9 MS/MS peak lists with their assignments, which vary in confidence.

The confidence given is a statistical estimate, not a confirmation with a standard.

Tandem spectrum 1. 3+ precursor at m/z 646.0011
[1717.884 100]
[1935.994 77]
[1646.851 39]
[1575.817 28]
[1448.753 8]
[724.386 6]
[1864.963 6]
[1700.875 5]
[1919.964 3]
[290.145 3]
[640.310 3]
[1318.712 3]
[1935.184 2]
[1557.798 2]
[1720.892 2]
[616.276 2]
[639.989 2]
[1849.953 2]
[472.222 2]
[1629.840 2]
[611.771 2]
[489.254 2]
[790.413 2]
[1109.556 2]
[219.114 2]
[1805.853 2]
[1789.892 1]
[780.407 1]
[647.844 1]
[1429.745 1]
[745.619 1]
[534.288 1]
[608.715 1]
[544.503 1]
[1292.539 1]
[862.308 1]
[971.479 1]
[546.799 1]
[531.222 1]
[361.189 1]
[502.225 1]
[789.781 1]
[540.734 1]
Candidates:
  AFAAQEDLEKTK[hydroxyisobutyryl]EELK | very low
  AFAAQEDLEK[hydroxyisobutyryl]TKEELK | very low
What each peak is under the best match:
1318.712  y10
724.386  y11++
1575.817  y12
1646.851  y13
1717.884  y14
1864.963  y15
219.114  b2
361.189  b4
489.254  b5
1789.892  b15
1429.745  y11-H2O
1557.798  y12-H2O
1629.840  y13-NH3
1700.875  y14-NH3
472.222  b5-NH3
1935.994  precursor

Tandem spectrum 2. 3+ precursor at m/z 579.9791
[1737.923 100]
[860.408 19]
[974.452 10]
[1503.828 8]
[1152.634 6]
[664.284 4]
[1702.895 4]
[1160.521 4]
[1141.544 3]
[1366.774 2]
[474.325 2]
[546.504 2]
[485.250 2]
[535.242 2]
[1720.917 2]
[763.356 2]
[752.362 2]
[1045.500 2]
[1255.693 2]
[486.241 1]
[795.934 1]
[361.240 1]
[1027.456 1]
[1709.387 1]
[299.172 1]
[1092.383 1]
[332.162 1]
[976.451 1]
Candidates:
  FSHITPSTQQHLK[hydroxyisobutyryl]K | very low
What each peak is:
361.240  y2
474.325  y3
1152.634  y9
1366.774  y11
1503.828  y12
795.934  y13++
485.250  b4
1737.923  precursor

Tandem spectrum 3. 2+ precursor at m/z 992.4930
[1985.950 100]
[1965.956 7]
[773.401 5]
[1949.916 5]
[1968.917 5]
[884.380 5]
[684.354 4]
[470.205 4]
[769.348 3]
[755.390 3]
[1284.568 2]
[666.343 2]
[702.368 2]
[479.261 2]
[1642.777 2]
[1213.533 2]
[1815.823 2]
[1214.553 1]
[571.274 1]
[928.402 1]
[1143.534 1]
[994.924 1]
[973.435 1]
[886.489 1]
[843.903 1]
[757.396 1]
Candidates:
  EVLHSYLK[hydroxyisobutyryl]NYYTPDR | very low
What each peak is:
928.402  y7
1642.777  y12
479.261  b4

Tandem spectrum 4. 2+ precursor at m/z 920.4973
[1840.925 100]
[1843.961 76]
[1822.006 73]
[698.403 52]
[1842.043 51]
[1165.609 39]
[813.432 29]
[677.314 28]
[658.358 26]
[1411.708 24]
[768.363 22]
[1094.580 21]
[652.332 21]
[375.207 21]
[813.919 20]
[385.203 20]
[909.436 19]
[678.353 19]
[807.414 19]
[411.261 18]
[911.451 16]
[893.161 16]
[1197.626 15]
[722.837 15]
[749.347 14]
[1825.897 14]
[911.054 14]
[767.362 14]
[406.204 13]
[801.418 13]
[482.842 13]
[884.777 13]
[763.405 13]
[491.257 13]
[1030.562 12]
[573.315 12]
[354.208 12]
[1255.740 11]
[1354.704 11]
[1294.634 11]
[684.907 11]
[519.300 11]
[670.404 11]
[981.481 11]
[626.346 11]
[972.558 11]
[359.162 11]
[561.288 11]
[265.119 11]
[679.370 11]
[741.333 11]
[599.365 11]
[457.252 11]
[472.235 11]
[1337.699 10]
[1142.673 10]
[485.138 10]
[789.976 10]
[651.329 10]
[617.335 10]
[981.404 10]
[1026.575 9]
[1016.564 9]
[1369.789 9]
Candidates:
  TITIGSAGK[hydroxyisobutyryl]TFSVTGWK | very low
  TITIGSAGKTFSVTGWK[hydroxyisobutyryl] | very low
What each peak is under the best match:
491.257  y4
1354.704  y12
1411.708  y13
813.432  y15++
573.315  b6
1016.564  b10
807.414  y7-NH3
1337.699  y12-NH3
411.261  b4-H2O
626.346  b7-H2O

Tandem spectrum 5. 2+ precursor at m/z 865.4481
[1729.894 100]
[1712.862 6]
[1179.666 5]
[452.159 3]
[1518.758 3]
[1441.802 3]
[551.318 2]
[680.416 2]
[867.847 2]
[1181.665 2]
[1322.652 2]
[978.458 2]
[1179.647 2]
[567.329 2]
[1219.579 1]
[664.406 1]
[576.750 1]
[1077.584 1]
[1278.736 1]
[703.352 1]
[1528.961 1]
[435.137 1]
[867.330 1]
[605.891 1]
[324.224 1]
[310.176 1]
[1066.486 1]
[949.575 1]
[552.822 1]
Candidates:
  C[Carbamidomethyl]QYVTEK[Carboxymethyl]VLAAVYK | low
What each peak is:
310.176  y2
551.318  y5
664.406  y6
949.575  y8
1179.666  y10
1278.736  y11
1441.802  y12
452.159  b3
1066.486  b8
435.137  b3-NH3
1729.894  precursor

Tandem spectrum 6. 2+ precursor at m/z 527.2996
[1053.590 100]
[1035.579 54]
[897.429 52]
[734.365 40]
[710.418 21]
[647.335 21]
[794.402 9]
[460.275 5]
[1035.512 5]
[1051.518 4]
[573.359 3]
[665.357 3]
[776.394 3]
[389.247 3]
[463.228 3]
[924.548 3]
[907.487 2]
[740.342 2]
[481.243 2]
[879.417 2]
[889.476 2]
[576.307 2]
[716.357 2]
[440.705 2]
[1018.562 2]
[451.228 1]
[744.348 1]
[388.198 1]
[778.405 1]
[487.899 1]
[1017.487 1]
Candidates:
  EK[hydroxyisobutyryl]HLAELK | high
Modified residues: hydroxyisobutyrylation on K2 | Mass error: -1.9 ppm | Protein: Tumor protein D52 (Tpd52, Q62393) | Species: Mus musculus | Stretches of unproven order: none
What each peak is:
460.275  y4
573.359  y5
710.418  y6
924.548  y7
481.243  b3
665.357  b5
794.402  b6
907.487  b7
463.228  b3-H2O
576.307  b4-H2O
776.394  b6-H2O
889.476  b7-H2O
1053.590  precursor

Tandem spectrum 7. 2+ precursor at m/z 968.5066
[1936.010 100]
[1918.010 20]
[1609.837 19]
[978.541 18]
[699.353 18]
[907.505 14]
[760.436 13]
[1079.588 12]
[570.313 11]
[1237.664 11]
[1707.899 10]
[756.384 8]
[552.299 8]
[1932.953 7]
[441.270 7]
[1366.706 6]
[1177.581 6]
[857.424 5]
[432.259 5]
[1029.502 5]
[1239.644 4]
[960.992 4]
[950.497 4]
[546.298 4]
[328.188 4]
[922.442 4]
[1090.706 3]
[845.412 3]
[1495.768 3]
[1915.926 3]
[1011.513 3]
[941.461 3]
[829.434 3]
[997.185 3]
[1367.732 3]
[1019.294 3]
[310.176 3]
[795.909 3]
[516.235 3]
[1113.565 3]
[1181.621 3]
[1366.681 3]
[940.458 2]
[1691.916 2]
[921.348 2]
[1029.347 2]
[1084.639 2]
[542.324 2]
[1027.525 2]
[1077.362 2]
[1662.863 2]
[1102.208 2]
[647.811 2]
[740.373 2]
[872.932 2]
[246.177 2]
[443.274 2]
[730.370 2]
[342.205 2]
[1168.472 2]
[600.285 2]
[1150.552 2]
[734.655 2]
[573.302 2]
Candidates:
  EVVLEEGTTAFK[hydroxyisobutyryl]NWVK | high
Modified residues: hydroxyisobutyrylation on K12 | Mass error: -0.2 ppm | Protein: Platelet glycoprotein 4 (Cd36, Q08857) | Species: Mus musculus | Stretches of unproven order: E1-V2, V15-K16
What each peak is:
246.177  y2
432.259  y3
546.298  y4
760.436  y5
907.505  y6
978.541  y7
1079.588  y8
1237.664  y10
1366.706  y11
1495.768  y12
1707.899  y14
328.188  b3
441.270  b4
570.313  b5
699.353  b6
756.384  b7
857.424  b8
1029.502  b10
795.909  y13-H2O++
310.176  b3-H2O
552.299  b5-H2O
940.458  b9-H2O
1011.513  b10-H2O
829.434  a8
1936.010  precursor
342.205  internal-VLE

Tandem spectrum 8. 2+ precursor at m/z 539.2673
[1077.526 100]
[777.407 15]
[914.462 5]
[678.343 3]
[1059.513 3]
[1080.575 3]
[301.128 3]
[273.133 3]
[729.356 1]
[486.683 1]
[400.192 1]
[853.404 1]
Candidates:
  YHVK[hydroxyisobutyryl]DSSR | high
Modified residues: hydroxyisobutyrylation on K4 | Mass error: -4.7 ppm | Protein: Eukaryotic translation initiation factor 3 subunit D (Eif3d, O70194) | Species: Mus musculus | Stretches of unproven order: K4-D5, S6-R8
What each peak is:
678.343  y5
777.407  y6
914.462  y7
301.128  b2
400.192  b3
729.356  b5
273.133  a2
1077.526  precursor

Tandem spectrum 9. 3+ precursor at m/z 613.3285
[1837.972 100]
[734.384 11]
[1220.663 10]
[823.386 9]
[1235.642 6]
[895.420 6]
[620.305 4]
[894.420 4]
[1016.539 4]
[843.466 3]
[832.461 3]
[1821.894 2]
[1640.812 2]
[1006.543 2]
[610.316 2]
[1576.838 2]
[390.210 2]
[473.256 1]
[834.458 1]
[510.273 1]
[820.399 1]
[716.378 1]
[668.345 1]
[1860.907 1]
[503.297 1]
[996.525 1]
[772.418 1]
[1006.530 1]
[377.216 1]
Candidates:
  VVHHLWAYK[hydroxyisobutyryl]DLQSR | low
What each peak is:
390.210  y3
503.297  y4
832.461  y6
473.256  b4
772.418  b6
843.466  b7
1006.530  b8
1220.663  b9
668.345  b10++
1576.838  b12
716.378  b11-NH3++
1837.972  precursor

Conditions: Organism: Mus musculus. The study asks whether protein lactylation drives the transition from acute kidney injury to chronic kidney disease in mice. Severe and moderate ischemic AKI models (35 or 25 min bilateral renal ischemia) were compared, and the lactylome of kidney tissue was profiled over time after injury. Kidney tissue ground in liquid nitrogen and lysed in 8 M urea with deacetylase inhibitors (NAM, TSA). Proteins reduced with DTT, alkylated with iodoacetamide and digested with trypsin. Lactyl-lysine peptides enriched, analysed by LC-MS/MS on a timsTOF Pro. The digestion used trypsin. Acquisition was done on timsTOF Pro. Charge deconvolution was applied to those fragments whose charge was readable.